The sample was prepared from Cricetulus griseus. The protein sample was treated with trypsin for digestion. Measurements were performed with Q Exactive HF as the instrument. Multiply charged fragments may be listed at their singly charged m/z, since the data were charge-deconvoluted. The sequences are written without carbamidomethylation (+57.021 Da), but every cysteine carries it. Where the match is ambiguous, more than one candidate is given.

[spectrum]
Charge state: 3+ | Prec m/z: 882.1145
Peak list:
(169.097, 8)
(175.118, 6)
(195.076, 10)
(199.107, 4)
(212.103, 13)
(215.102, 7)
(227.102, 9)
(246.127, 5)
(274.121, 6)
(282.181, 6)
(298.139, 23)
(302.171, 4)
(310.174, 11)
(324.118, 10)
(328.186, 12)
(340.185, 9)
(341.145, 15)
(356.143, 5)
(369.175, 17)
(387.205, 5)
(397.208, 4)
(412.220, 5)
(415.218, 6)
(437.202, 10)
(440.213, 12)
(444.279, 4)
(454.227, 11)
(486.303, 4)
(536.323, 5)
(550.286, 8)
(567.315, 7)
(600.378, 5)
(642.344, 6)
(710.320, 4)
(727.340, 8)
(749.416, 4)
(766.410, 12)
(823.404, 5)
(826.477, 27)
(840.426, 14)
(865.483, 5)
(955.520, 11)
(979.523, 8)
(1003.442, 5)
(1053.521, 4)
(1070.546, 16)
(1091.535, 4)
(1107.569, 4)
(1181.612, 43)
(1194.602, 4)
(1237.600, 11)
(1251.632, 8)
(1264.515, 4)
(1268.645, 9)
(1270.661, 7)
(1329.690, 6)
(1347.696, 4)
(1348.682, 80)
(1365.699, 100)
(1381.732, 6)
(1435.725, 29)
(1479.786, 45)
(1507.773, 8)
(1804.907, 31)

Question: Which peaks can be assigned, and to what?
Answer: {"y4": 444.279, "y5 +R": 600.378, "y7 +PE": 826.477, "y8 +E": 955.520, "y10 +PE": 1181.612, "y11 +S": 1268.645, "y12 +P": 1365.699, "y14 +AA": 1507.773, "y17 +PAE": 1804.907, "b2 +NP": 212.103, "b3 +E": 341.145, "b4 +L": 454.227, "b5 +L": 567.315, "b6 +C": 727.340, "b7 +I": 840.426, "y11-NH3": 1251.632, "y12-H2O": 1347.696, "y12-NH3": 1348.682, "b2-NH3": 195.076, "b3-NH3": 324.118, "b4-NH3": 437.202, "b5-NH3": 550.286, "b6-NH3": 710.320, "b7-NH3": 823.404, "int PA": 169.097, "int PE-CO": 199.107, "int PE": 227.102, "int LC-CO": 246.127, "int LC": 274.121, "int IPA": 282.181, "int PAE": 298.139, "int PEL": 340.185, "int PEE": 356.143, "int PAEA": 369.175, "int LLC": 387.205, "int PAEAA": 440.213}

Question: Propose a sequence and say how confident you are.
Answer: NPELLCIPAEAAPSPEEPERPLSK - 0.99

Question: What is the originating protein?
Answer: Suppressor APC domain-containing protein 2 isoform X3 (Sapcd2, A0A9J7JSS7), residues 156 to 179; the same sequence is also encoded elsewhere (other genes: 2).

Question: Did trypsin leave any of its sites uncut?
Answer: No.

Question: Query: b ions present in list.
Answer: b2, b3, b4, b5, b6 and b7.